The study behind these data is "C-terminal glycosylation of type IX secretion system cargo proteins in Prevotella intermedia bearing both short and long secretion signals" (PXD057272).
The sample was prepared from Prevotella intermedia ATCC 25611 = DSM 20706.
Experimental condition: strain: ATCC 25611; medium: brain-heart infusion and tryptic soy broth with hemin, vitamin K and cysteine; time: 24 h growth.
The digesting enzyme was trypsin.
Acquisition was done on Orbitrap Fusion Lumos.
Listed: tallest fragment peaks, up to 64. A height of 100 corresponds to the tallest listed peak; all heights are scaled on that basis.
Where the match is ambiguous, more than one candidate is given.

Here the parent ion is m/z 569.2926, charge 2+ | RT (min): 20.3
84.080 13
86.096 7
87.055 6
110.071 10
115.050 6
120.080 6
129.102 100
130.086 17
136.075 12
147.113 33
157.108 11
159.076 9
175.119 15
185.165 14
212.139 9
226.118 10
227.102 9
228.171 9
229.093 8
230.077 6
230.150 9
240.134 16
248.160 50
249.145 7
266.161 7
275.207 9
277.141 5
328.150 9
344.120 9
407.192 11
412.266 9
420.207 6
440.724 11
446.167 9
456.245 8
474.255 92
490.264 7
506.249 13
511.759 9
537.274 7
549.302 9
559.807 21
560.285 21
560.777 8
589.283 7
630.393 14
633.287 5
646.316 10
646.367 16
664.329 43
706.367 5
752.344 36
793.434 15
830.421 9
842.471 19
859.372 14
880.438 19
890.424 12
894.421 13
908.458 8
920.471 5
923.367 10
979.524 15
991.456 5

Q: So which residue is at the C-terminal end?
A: Lysine, symbol K.

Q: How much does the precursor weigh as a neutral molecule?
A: The calculation (m/z − 1.00728) × 2 returns 1136.571 Da.

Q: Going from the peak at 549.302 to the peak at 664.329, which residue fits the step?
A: The residue matching the gap of 115.027 is aspartate (D), residue mass 115.027.

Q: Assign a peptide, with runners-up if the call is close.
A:
1. GTVKYDPETK [0.99]

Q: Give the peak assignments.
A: y_1 (147.113); y_2 (248.160); y_4 (474.255); y_5 (589.283); y_6 (752.344); y_7 (880.438); y_7^2 (440.724); b_2 (159.076); b_5 (549.302); b_6 (664.329); b_8 (890.424); y_1-H2O (129.102); y_1-NH3 (130.086); y_4-H2O (456.245); b_3-H2O (240.134); b_6-H2O (646.316); a_3 (230.150); parent-H2O^2 (560.285); parent-NH3^2 (560.777); internal-PE (227.102); internal-VK (228.171); internal-PET (328.150); internal-KYD (407.192); imm. K-NH3 (84.080); imm. Y (136.075)
Probable co-eluting peptide: GGNDFSFHKK/2 at m/z 568.78, with b_2 (115.050); b_3 (229.093); y_2 (275.207); b_4 (344.120); y_3 (412.266); y_5 (646.367); y_6 (793.434); y_7 (908.458)